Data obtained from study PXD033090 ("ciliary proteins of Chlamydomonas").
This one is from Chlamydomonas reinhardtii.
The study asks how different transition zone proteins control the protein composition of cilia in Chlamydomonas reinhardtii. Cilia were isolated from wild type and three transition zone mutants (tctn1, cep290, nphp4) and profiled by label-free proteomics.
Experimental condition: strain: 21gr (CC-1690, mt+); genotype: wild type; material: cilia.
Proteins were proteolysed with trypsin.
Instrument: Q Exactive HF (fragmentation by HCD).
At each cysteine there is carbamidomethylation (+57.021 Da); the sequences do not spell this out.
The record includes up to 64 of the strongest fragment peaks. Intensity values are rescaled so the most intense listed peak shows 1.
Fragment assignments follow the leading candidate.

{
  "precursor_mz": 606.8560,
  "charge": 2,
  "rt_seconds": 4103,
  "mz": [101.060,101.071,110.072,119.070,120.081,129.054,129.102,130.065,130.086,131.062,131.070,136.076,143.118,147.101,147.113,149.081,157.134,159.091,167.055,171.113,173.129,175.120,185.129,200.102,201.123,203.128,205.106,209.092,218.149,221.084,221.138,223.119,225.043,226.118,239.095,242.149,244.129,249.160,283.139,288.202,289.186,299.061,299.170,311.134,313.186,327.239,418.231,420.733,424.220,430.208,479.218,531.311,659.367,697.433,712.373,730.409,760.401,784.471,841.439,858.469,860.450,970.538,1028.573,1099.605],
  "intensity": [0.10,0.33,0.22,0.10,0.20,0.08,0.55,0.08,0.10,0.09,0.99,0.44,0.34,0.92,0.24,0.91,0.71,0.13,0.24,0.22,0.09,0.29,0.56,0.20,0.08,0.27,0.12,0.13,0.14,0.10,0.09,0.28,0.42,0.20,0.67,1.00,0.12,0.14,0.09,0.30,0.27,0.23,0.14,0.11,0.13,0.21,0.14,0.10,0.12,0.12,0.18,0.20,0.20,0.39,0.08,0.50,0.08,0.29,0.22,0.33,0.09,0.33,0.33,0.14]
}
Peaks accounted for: 101.071 is immonium Q, 129.102 is y1-H2O, 130.086 is y1-NH3, 147.113 is y1, 157.134 is a2, 185.129 is b2, 201.123 is y2-NH3, 218.149 is y2, 242.149 is b3, 289.186 is y3, 299.170 is int(GLQ), 313.186 is int(LQA), 418.231 is y4, 420.733 is y8-H2O 2+, 531.311 is y5, 659.367 is y6, 730.409 is y7, 841.439 is y8-NH3, 858.469 is y8, 1028.573 is y10, 1099.605 is y11
Candidates:
1. LAGLQAQLEAAK (90%)
Calculated monoisotopic mass: 1211.6874 Da; Precursor mass error: +8.3 ppm; Explained intensity: 37%; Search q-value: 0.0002; Protein: Uncharacterized protein (CHLRE_12g555950v5, A0A2K3D5V4); Organism: Chlamydomonas reinhardtii; Order taken from the database: none